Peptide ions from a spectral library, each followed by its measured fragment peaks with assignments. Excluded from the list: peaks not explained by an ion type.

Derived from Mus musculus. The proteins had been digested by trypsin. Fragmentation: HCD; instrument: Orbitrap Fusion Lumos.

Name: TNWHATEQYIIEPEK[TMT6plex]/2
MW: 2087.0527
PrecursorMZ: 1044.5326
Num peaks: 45
159.091 13 imm W
181.108 3 int HA-CO
209.103 12 int HA
216.098 12 b2
230.170 15 cleaved tag
292.129 2 int QY
296.150 6 int WH-CO
301.130 2 int NW
324.145 8 int WH
359.156 4 int TEQ
376.276 26 y1
395.183 4 int WHA
402.177 8 b3
405.213 2 int QYI
438.188 2 int NWH
439.193 2 int HATE
505.318 4 y2
511.241 16 a4
522.216 3 int TEQY
539.236 17 b4
582.278 6 a5
584.361 2 y3-H2O
593.251 4 b5-NH3
602.371 100 y3
610.273 15 b5
693.310 4 b6-H2O
711.320 6 b6
713.403 14 y4-H2O
731.413 30 y4
812.370 2 a7
822.353 5 b7-H2O
840.363 6 b7
844.497 25 y5
950.412 2 b8-H2O
957.581 16 y6
968.421 8 b8
1103.491 3 a9
1120.644 13 y7
1131.486 7 b9
1231.677 4 y8-NH3
1244.570 3 b10
1248.702 6 y8
1377.745 5 y9
1478.793 8 y10
1549.830 7 y11
Confidence in the match: very high

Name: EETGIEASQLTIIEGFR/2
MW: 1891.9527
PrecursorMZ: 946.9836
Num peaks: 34
120.081 15 imm F
143.118 29 int GI-CO
158.092 21 y1-NH3
159.076 23 int TG
171.113 13 int GI
175.119 60 y1
215.139 17 int LT
216.098 12 int SQ
231.097 30 a2
241.082 38 b2-H2O
243.134 23 int IE
259.092 37 b2
270.108 18 int ETG-H2O
272.160 15 int TGI
288.119 12 int ETG
300.155 14 int GIE
342.129 24 b3-H2O
379.209 100 y3
399.151 74 b4-H2O
401.203 18 int ETGI
417.162 17 b4
508.251 31 y4
512.235 19 b5-H2O
621.335 48 y5
734.420 36 y6
835.467 76 y7
1059.590 21 y9-NH3
1076.609 39 y9
1077.613 51 y9 iso1
1163.641 93 y10
1234.680 80 y11
1345.712 24 y12-H2O
1363.721 88 y12
1533.827 11 y14
Confidence in the match: very high

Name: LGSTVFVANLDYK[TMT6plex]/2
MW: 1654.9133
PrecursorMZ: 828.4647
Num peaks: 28
120.081 20 imm F
171.113 15 b2
173.128 7 int TV-CO
183.113 5 int TV-H2O
201.124 10 int TV
219.149 18 int VF-CO
228.134 4 int NL
230.170 47 cleaved tag
240.134 13 b3-H2O
247.144 21 int VF
258.145 6 b3
318.182 5 int FVA
341.182 21 b4-H2O
345.177 7 int GSTV
348.192 5 int TVF
376.276 55 y1
440.251 5 b5-H2O
539.340 100 y2
654.367 50 y3
767.450 20 y4
864.469 6 y5-NH3
881.493 28 y5
882.496 29 y5 iso1
935.509 5 y6-NH3
952.530 52 y6
953.533 62 y6 iso1
1051.598 23 y7
1198.666 17 y8
Confidence in the match: very high

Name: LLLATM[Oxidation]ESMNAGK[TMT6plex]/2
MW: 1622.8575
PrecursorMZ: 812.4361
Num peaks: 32
185.129 8 int LA
199.181 68 a2
227.176 90 b2
230.170 34 cleaved tag
249.091 16 int TM[Oxidation]
268.166 20 int LAT-H2O
277.086 12 int M[Oxidation]E
286.177 8 int LAT
298.213 9 int LLA
340.260 21 b3
364.118 7 int M[Oxidation]ES
376.276 31 y1
378.133 10 int TM[Oxidation]E
433.298 91 y2
504.335 68 y3
601.352 12 y4-NH3
618.378 88 y4
749.418 58 y5
818.439 7 y6-H2O
819.423 8 y6-NH3
836.450 100 y6
947.482 19 y7-H2O
948.467 9 y7-NH3
965.493 68 y7
1048.530 52 y8-CH4SO
1102.538 38 b10-H2O
1112.527 11 y8
1149.577 55 y9-CH4SO
1213.575 12 y9
1220.615 35 y10-CH4SO
1284.612 8 y10
1333.700 8 y11-CH4SO
Confidence in the match: very high

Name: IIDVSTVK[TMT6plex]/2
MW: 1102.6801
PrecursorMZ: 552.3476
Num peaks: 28
173.129 2 int TV-CO
187.108 19 int VS
199.181 68 a2
201.123 3 int TV
215.103 7 int DV
227.176 23 b2
229.118 8 int ID
230.170 20 cleaved tag
284.124 4 int DVS-H2O
302.135 3 int DVS
314.206 2 a3
328.187 3 int IDV
342.203 49 b3
359.249 2 y1-NH3
376.276 67 y1
413.276 4 a4
441.271 2 b4
475.344 40 y2
558.382 2 y3-H2O
576.392 41 y3
645.414 7 y4-H2O
663.424 100 y4
744.481 2 y5-H2O
762.493 29 y5
859.508 5 y6-H2O
860.496 1 y6-NH3
877.519 69 y6
990.602 4 y7
Confidence in the match: very high

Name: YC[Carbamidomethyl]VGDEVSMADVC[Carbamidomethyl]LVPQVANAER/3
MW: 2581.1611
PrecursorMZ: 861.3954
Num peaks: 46
133.043 7 imm C(cam)
136.076 5 imm Y
175.119 7 y1
187.107 2 int VS
198.123 3 int PQ-CO
219.080 2 int SM
226.118 13 int PQ
232.111 2 int C[Carbamidomethyl]V-CO
246.127 5 int C[Carbamidomethyl]L-CO
260.106 3 int C[Carbamidomethyl]V
274.122 2 int C[Carbamidomethyl]L
302.099 2 int GDE
318.112 3 int MAD
324.101 7 b2
325.187 6 int VPQ
358.173 2 y3-NH3
375.199 2 y3
396.224 3 int PQVA
401.167 3 int VGDE
405.144 3 int SMAD
423.169 2 b3
432.155 2 int C[Carbamidomethyl]VGD
442.733 5 y8^2
472.215 2 y4-NH3
489.241 3 y4
560.279 10 y5
581.305 2 int PQVANA
595.219 2 b5
659.347 10 y6
706.249 2 b6-H2O
724.261 4 b6
770.380 2 y7-NH3
787.406 9 y7
795.334 2 a7
805.311 2 b7-H2O
823.330 6 b7
867.433 5 y8-NH3
884.458 100 y8
892.350 6 b8-H2O
910.362 3 b8
983.526 12 y9
1041.401 3 b9
1096.610 5 y10
1227.466 6 b11
1228.468 7 b11 iso1
1256.641 6 y11
Confidence in the match: very high